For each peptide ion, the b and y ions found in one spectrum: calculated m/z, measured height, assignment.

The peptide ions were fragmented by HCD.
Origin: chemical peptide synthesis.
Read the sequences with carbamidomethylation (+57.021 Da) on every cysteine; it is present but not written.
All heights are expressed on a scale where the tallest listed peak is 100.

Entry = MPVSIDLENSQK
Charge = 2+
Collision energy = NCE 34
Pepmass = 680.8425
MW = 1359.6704
Product m/z & Height & annotation \\
147.1128 & 60.1 & y_1 \\
229.1005 & 30.9 & b_2 \\
328.1689 & 66.3 & b_3 \\
362.2034 & 16.8 & y_3 \\
476.2463 & 24.2 & y_4 \\
605.2889 & 21.9 & y_5 \\
615.3223 & 19.0 & y_11++ \\
718.3730 & 13.7 & y_6 \\
833.4000 & 49.6 & y_7 \\
946.4840 & 22.1 & y_8 \\
1033.5160 & 100.0 & y_9 \\
1132.5845 & 44.8 & y_10 \\
1229.6372 & 25.2 & y_11 \\

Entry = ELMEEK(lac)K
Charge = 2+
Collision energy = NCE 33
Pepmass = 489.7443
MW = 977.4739
Product m/z & Height & annotation \\
147.1128 & 19.6 & y_1 \\
243.1339 & 21.4 & b_2 \\
347.2289 & 81.7 & y_2 \\
368.6809 & 12.6 & y_5++ \\
374.1744 & 1.6 & b_3 \\
425.2230 & 1.2 & y_6++ \\
476.2715 & 39.7 & y_3 \\
503.2170 & 0.9 & b_4 \\
605.3141 & 95.1 & y_4 \\
736.3546 & 100.0 & y_5 \\
849.4387 & 5.7 & y_6 \\

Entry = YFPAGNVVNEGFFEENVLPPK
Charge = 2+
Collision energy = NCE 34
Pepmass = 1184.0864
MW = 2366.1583
Product m/z & Height & annotation \\
147.1128 & 16.6 & y_1 \\
244.1656 & 38.8 & y_2 \\
311.1390 & 7.3 & b_2 \\
341.2183 & 100.0 & y_3 \\
408.1918 & 2.8 & b_3 \\
454.3024 & 9.9 & y_4 \\
479.2289 & 2.1 & b_4 \\
1276.6572 & 5.9 & y_11 \\
1519.7427 & 4.7 & y_13 \\

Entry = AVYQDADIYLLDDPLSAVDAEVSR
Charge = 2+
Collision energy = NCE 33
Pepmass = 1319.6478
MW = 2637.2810
Product m/z & Height & annotation \\
175.1190 & 32.0 & y_1 \\
561.2991 & 44.6 & y_5 \\
676.3260 & 23.0 & y_6 \\
1143.6005 & 100.0 & y_11 \\
1258.6273 & 34.8 & y_12 \\
1373.6543 & 38.3 & y_13 \\
1486.7384 & 40.7 & y_14 \\
1762.8857 & 32.6 & y_16 \\

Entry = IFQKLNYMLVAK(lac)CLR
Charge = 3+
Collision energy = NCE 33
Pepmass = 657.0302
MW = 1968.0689
Product m/z & Height & annotation \\
175.1190 & 100.0 & y_1 \\
261.1598 & 70.8 & b_2 \\
389.2183 & 41.7 & b_3 \\
409.7313 & 52.5 & y_6++ \\
517.3133 & 21.0 & b_4 \\
613.3252 & 54.3 & y_9++ \\
744.4403 & 33.3 & b_6 \\
907.5036 & 94.8 & b_7 \\
1038.5441 & 23.9 & b_8 \\
1225.6432 & 81.6 & y_9 \\

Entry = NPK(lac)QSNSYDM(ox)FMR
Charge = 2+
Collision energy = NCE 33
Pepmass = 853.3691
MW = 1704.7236
Product m/z & Height & annotation \\
175.1190 & 43.1 & y_1 \\
212.1030 & 18.8 & b_2 \\
306.1594 & 18.0 & y_2 \\
412.2191 & 80.9 & b_3 \\
453.2278 & 13.3 & y_3 \\
540.2776 & 16.3 & b_4 \\
600.2632 & 32.0 & y_4 \\
627.3097 & 7.4 & b_5 \\
715.2902 & 23.3 & y_5 \\
796.3476 & 28.4 & y_12++ \\
878.3535 & 20.1 & y_6 \\
965.3856 & 29.8 & y_7 \\
1079.4285 & 31.5 & y_8 \\
1166.4604 & 100.0 & y_9 \\
1294.5190 & 75.9 & y_10 \\
1494.6351 & 21.5 & y_11 \\

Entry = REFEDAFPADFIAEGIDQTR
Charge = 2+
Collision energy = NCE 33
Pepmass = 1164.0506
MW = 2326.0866
Product m/z & Height & annotation \\
175.1190 & 54.8 & y_1 \\
404.2252 & 71.1 & y_3 \\
562.2620 & 12.0 & b_4 \\
677.2889 & 100.0 & b_5 \\
689.3577 & 38.1 & y_6 \\
748.3260 & 12.5 & b_6 \\
895.3945 & 17.8 & b_7 \\
1149.5898 & 57.3 & y_10 \\
1178.5112 & 50.8 & b_10 \\
1432.7067 & 28.1 & y_13 \\
1650.8123 & 33.3 & y_15 \\
1923.8760 & 18.6 & b_17 \\

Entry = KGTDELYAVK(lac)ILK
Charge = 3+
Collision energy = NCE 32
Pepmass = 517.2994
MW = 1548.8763
Product m/z & Height & annotation \\
147.1128 & 41.9 & y_1 \\
186.1237 & 3.6 & b_2 \\
187.1441 & 2.9 & y_3++ \\
260.1969 & 32.8 & y_2 \\
266.1241 & 1.0 & b_5++ \\
287.1714 & 7.9 & b_3 \\
336.7364 & 10.2 & y_5++ \\
373.2809 & 26.1 & y_3 \\
402.1983 & 11.2 & b_4 \\
404.1978 & 3.1 & b_7++ \\
439.7163 & 1.1 & b_8++ \\
453.7866 & 6.3 & y_7++ \\
489.2505 & 5.6 & b_9++ \\
531.2409 & 47.0 & b_5 \\
573.3970 & 51.0 & y_4 \\
589.3086 & 3.9 & b_10++ \\
632.3634 & 0.4 & y_10++ \\
644.3250 & 100.0 & b_6 \\
672.4655 & 76.9 & y_5 \\
743.5026 & 79.5 & y_6 \\
807.3883 & 29.2 & b_7 \\
878.4254 & 23.6 & b_8 \\
906.5659 & 27.9 & y_7 \\
977.4938 & 2.8 & b_9 \\
1177.6100 & 6.4 & b_10 \\
1290.6940 & 0.8 & b_11 \\

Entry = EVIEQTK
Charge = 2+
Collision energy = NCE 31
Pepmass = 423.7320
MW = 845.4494
Product m/z & Height & annotation \\
147.1128 & 15.8 & y_1 \\
229.1183 & 2.9 & b_2 \\
248.1605 & 8.7 & y_2 \\
309.6765 & 8.6 & y_5++ \\
342.2024 & 1.6 & b_3 \\
376.2191 & 15.3 & y_3 \\
505.2617 & 37.0 & y_4 \\
618.3457 & 100.0 & y_5 \\
700.3512 & 0.2 & b_6 \\
717.4141 & 23.0 & y_6 \\

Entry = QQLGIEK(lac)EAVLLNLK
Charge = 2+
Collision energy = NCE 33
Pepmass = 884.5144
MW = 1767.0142
Product m/z & Height & annotation \\
147.1128 & 100.0 & y_1 \\
257.1244 & 83.7 & b_2 \\
260.1969 & 33.6 & y_2 \\
370.2085 & 29.8 & b_3 \\
374.2398 & 67.5 & y_3 \\
487.3239 & 71.1 & y_4 \\
600.4079 & 76.6 & y_5 \\
699.4763 & 38.6 & y_6 \\
770.5134 & 46.9 & y_7 \\
899.5560 & 46.9 & y_8 \\
1228.7147 & 74.1 & y_10 \\
1398.8203 & 36.5 & y_12 \\
1511.9043 & 24.7 & y_13 \\

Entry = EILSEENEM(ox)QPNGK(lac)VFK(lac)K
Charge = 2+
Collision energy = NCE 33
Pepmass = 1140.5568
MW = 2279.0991
Product m/z & Height & annotation \\
147.1128 & 13.6 & y_1 \\
243.1339 & 27.3 & b_2 \\
347.2289 & 33.4 & y_2 \\
494.2973 & 37.4 & y_3 \\
593.3657 & 22.8 & y_4 \\
850.5033 & 11.7 & y_6 \\
1061.5990 & 100.0 & y_8 \\
1189.6576 & 9.0 & y_9 \\
1336.6930 & 12.8 & y_10 \\
1465.7356 & 9.1 & y_11 \\
1579.7784 & 7.5 & y_12 \\